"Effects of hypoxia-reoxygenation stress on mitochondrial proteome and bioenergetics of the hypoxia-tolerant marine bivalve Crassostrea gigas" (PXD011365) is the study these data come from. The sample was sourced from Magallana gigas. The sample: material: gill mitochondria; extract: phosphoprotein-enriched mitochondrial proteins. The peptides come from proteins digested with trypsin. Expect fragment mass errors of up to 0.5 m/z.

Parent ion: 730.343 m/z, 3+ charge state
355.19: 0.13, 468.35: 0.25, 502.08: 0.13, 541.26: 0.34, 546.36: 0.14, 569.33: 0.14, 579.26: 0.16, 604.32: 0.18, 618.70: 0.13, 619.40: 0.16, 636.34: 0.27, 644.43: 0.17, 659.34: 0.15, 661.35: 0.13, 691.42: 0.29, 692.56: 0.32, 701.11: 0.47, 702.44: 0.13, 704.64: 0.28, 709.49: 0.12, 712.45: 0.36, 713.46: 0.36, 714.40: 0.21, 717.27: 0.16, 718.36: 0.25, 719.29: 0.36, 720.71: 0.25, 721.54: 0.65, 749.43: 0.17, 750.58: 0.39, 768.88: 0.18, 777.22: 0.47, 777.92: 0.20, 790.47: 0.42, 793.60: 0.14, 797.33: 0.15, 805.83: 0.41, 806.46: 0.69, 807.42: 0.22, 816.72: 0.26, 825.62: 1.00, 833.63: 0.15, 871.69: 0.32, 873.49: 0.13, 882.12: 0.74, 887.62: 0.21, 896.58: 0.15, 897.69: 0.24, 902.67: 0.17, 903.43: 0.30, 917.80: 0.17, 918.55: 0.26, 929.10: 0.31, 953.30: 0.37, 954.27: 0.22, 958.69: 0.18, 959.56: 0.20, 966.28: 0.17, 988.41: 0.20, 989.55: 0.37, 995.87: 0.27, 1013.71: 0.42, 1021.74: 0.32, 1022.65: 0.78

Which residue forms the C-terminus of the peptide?
K, that is, lysine.

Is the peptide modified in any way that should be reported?
No, none to report.

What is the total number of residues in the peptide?
Its length is 19 residues.

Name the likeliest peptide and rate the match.
1. STNKYDLDAEVFGIGMDWK, 0.99

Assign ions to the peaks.
579.26 (y4), 636.34 (y5 +G), 749.43 (y6 +I), 806.46 (y7 +G), 953.30 (y8 +F), 709.49 (b6), 355.19 (b6++), 569.33 (b10++), 618.70 (b11++ +V), 692.56 (b12++ +F), 777.22 (b14++ +GI), 805.83 (b15++ +G), 871.69 (b16++ +M), 929.10 (b17++ +D), 807.42 (y7 13C), 954.27 (y8 13C)

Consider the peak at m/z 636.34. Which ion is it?
m/z 636.34 = y5; the last 5 residues (GMDWK), charge 1+.

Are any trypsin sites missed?
1, namely after K4.

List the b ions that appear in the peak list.
b6, b10, b11, b12, b14, b15, b16 and b17.

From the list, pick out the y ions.
y4, y5, y6, y7 and y8.